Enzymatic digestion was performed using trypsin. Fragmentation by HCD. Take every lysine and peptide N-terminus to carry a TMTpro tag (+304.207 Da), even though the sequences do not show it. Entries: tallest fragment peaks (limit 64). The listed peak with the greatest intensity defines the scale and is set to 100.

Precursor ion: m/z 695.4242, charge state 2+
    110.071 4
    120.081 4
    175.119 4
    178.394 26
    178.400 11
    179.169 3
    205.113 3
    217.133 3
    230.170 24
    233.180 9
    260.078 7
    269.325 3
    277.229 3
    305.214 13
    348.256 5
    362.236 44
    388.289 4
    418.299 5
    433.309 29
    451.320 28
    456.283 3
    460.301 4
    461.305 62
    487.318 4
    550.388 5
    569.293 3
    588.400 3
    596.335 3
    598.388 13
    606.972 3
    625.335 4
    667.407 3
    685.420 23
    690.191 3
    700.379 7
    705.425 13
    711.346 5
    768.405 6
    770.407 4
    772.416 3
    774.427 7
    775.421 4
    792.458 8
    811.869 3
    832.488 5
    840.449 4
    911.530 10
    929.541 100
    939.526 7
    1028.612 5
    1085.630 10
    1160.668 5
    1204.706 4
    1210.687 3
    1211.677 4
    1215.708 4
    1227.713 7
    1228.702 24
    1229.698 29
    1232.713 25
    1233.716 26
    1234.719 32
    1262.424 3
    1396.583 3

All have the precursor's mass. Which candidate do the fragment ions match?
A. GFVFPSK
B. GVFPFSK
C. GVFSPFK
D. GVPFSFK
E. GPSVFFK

Best fit: D
In terms of matched b and y ions, the counts are 4 for A, 8 for B, 8 for C, 11 for D and 6 for E.

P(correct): 0.99
Fragment matches: 120.08 imm F, 305.21 intact tag, 362.24 b1, 433.31 a2, 451.32 y1, 461.31 b2, 598.39 y2, 667.41 y3-H2O, 685.42 y3, 705.43 b4, 792.46 b5, 832.49 y4, 911.53 y5-H2O, 929.54 y5, 939.53 b6, 1028.61 y6